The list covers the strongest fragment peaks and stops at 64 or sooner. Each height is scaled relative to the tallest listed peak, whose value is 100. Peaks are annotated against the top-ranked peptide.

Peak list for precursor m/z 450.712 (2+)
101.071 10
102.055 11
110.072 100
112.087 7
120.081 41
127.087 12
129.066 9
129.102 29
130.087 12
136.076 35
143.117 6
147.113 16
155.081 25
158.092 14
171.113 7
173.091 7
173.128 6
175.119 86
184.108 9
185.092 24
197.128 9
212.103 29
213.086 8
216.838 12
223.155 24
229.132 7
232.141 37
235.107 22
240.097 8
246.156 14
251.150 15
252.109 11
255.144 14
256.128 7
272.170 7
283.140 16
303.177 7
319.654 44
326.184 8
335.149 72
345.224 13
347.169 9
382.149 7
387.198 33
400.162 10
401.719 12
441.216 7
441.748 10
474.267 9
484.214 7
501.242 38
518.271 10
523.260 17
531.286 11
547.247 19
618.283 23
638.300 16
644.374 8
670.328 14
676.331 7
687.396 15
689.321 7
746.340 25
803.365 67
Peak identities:
* 175.119 = y1+
* 232.141 = y2+
* 347.169 = y3+
* 547.247 = y5+
* 618.283 = y6+
* 689.321 = y7+
* 746.340 = y8+
* 803.365 = y9+
* 155.081 = b2+
* 212.103 = b3+
* 283.140 = b4+
* 158.092 = y1-NH3+
* 127.087 = a2+
* 184.108 = a3+
* 255.144 = a4+
* 102.055 = imm(E)
* 112.087 = imm(R-NH3)
Candidate peptides:
#1 PGGAAAEDGR 99%
Formula: C35H57N13O15 | Calculated mass: 899.4097 Da | Cleavages seen: 8 of 9 | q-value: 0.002 | From protein: Disks large homolog 2 (DLG2, Q15700) | Location: 134-143 | Taxon: Homo sapiens | Precursor neutral mass: 899.409 Da | Termini: one end was not made by the enzyme | Residues whose order the peaks leave open: A6-E7

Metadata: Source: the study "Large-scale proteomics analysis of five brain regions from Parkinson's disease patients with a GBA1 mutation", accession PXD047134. Material from Homo sapiens was analysed. Non-targeted proteomics of post-mortem brain tissue from Parkinson's disease patients with a GBA1 mutation, idiopathic Parkinson's disease patients and matched controls. The study asks how protein levels and pathways differ between these groups across five brain regions. Conditions of this sample: material: brain tissue; clinical group: idiopathic Parkinson's disease. Proteins were digested with trypsin. Setup: Q Exactive HF, HCD.